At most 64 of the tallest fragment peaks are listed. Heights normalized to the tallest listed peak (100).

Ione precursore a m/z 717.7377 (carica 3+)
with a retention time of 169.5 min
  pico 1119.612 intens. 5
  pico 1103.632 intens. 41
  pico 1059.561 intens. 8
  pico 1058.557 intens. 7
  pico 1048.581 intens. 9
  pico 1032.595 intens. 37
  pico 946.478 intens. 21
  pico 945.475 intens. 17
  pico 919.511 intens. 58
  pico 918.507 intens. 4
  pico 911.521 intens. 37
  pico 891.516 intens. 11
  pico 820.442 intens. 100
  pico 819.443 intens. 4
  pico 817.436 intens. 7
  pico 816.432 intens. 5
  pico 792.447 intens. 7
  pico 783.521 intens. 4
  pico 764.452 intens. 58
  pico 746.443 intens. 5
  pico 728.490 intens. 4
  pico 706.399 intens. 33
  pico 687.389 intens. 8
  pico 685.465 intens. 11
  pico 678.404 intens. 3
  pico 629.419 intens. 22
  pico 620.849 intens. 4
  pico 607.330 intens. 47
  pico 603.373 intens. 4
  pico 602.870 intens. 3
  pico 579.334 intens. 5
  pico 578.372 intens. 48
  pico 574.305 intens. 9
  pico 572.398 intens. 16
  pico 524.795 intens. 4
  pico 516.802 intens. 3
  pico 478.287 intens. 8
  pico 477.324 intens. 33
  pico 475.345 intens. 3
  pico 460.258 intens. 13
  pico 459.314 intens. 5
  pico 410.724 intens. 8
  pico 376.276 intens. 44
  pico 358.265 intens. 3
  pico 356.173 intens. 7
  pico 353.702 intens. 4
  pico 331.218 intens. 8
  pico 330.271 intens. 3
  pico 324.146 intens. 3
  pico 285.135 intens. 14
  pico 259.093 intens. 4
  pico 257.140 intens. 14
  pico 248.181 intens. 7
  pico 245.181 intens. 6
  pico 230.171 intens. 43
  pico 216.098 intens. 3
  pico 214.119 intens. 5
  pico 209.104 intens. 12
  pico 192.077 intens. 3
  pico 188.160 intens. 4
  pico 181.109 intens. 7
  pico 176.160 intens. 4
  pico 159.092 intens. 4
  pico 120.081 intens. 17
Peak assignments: 120.081 Imm-F, 159.092 Imm-W, 181.109 int(AH-28), 209.104 int(AH), 214.119 int(VN), 230.171 intact tag, 257.140 int(HF-28), 285.135 int(HF), 331.218 b1, 356.173 int(AHF), 358.265 y1-18, 376.276 y1, 459.314 y2-18, 477.324 y2, 478.287 b2, 524.795 y6^2, 578.372 y3, 579.334 a3, 607.330 b3, 620.849 b9^2, 678.404 a4, 706.399 b4, 746.443 y4-18, 764.452 y4, 792.447 a5, 820.442 b5, 891.516 a6, 911.521 y5, 919.511 b6, 1032.595 b7, 1048.581 y6, 1103.632 b8, 1119.612 y7
Best candidate: (tmt)-TFEVNVLAHFWTTK(tmt) [99%]
Theoretical neutral mass: 2150.1930 Da
Intensity explained: 77%
Protein match: Estradiol 17-beta-dehydrogenase 11 (HSD17B11, Q8NBQ5)
Residues: 140-153
Protein's organism: Homo sapiens
Neutral mass: 2150.191 Da
Apparently also in the isolation window: (tmt)-SEQLEELFSQVGPVK(tmt) (3+, m/z 716.74): 475.345 y2, 572.398 y3, 574.305 b3, 629.419 y4, 687.389 b4, 728.490 y5, 816.432 b5, 945.475 b6, 1058.557 b7

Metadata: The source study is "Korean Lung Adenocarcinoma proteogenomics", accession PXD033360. The sample under study is from Homo sapiens. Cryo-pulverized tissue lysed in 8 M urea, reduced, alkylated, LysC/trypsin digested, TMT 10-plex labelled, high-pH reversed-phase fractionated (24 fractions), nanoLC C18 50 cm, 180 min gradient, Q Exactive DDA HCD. The sample: material: lung tissue; clinical group: never-smoker lung adenocarcinoma without EGFR or ALK alteration; extract: tryptic peptides, high-pH reversed-phase fraction, global proteome; fraction: 2. Digestion: trypsin. The spectra come from Q Exactive, and fragmentation was by HCD.